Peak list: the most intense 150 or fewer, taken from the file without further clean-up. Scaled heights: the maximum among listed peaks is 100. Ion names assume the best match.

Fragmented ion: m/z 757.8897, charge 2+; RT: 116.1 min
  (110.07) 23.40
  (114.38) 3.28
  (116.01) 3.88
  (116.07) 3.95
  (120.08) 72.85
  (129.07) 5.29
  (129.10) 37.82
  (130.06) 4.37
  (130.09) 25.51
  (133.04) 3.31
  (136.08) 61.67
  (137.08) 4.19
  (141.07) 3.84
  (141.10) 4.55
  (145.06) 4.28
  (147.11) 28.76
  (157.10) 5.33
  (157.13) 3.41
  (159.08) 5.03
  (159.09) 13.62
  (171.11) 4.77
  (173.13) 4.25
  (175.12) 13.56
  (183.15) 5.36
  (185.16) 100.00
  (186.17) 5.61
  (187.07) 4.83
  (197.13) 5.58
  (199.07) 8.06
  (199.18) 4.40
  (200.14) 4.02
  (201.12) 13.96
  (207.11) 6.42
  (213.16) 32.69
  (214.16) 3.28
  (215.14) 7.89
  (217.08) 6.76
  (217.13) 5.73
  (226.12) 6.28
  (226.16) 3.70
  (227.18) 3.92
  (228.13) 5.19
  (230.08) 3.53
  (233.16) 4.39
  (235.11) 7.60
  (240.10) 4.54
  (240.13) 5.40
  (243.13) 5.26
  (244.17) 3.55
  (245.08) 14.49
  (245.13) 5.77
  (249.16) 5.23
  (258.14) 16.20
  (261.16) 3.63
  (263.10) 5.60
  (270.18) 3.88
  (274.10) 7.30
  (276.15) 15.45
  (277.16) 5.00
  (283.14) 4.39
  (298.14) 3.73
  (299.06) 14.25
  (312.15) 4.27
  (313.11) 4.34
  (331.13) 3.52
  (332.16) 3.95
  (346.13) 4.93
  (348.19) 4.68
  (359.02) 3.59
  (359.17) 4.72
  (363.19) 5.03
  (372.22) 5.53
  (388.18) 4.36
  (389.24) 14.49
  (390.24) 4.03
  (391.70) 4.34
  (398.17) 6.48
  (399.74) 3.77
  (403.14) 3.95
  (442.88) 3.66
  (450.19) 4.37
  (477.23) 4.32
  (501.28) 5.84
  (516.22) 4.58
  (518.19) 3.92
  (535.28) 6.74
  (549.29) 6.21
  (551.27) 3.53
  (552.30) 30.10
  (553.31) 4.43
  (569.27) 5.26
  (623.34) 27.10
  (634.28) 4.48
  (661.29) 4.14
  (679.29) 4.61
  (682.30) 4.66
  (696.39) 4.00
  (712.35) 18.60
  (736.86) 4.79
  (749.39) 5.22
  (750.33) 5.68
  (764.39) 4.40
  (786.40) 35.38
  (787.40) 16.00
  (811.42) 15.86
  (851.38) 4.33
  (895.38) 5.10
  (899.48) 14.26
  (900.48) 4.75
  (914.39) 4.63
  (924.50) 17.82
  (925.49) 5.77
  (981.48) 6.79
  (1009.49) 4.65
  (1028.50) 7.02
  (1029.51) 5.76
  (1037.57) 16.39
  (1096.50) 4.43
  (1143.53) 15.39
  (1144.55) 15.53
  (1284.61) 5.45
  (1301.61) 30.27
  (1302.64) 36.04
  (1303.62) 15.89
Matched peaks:
- imm. F, 120.08
- y1-H2O, 129.10
- y1-NH3, 130.09
- imm. Y, 136.08
- imm. Y M+1, 137.08
- b2, 145.06
- y1, 147.11
- b3, 274.10
- b4-H2O, 313.11
- y3, 363.19
- y5, 549.29
- y6, 712.35
- y7, 811.42
- y8, 924.50
- y8 M+1, 925.49
Proposed peptide: SGEGFLLVYSVTDK
Conf.: very high, 99%
Theoretical neutral mass: 1513.7664 Da
Precursor mass error: -1.0 ppm
Explained intensity: 25%
Bond coverage: 8 of 13
From protein: RRAS2 (MEDL_10240, A0A8S3QG56)
Taxon: Mytilus edulis
Precursor neutral mass: 1513.765 Da
Order not fixed by the main ion series: S1-G2, G4-L6, S10-V11, T12-D13
Likely co-fragmented peptide: VLGTDELYAYIEK (2+), giving b2 213.16, b3 270.18, y2 276.15, y3 389.24, y4 552.30, y6 786.40

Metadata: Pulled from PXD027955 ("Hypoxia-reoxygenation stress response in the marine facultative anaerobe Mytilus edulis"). Derived from Mytilus edulis. Conditions of this sample: material: digestive gland mitochondria; extract: phosphoprotein enrichment; treatment: normoxic control. Enzymatic digestion was performed using trypsin. Acquisition was done on Q Exactive.